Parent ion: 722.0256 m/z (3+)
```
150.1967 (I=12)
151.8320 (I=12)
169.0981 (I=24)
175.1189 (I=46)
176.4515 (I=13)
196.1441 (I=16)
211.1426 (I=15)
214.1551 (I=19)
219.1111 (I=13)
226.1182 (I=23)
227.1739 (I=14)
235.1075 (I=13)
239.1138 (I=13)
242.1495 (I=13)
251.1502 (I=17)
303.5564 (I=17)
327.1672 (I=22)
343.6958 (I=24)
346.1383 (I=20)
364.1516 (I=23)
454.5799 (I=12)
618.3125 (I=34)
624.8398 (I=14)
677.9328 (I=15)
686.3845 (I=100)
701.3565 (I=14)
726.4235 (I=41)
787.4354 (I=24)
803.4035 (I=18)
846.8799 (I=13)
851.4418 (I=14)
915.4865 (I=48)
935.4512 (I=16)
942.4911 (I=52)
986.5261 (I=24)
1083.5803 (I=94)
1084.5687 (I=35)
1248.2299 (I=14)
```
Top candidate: FSELPTQMFPAGATPAEITR
How sure: 0.90
Other possibilities: nothing close
Elemental formula: C97H150N24O30S | Monoisotopic mass: 2163.0670 Da | Precursor error: -5.6 ppm | Matched intensity: 55% | Bonds covered: 9 of 19 | Protein match: Protein AAR2 homolog (AAR2, Q08DJ7) | Organism: Bos taurus | Precursor neutral mass: 2163.055 Da | Order taken from the database: F1-S2, L4-Q7, M8-F9, G12-A13, P15-T19
Peaks accounted for: internal PA 169.0981, y1 175.1189, internal LP 211.1426, internal PAG 226.1182, b2 235.1075, internal PTQ 327.1672, y6^2 343.6958, b3-H2O 346.1383, b3 364.1516, y6 686.3845, y7 787.4354, b7 803.4035, y9 915.4865, y10 986.5261, y11 1083.5803

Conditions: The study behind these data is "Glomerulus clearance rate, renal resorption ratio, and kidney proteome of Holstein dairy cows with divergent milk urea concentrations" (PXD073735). Source species: Bos taurus. Experimental condition: strain: German Holstein; material: kidney cortex and medulla; medium: total mixed ration, 15% crude protein. Proteins were digested with trypsin. MS used: Q Exactive HF.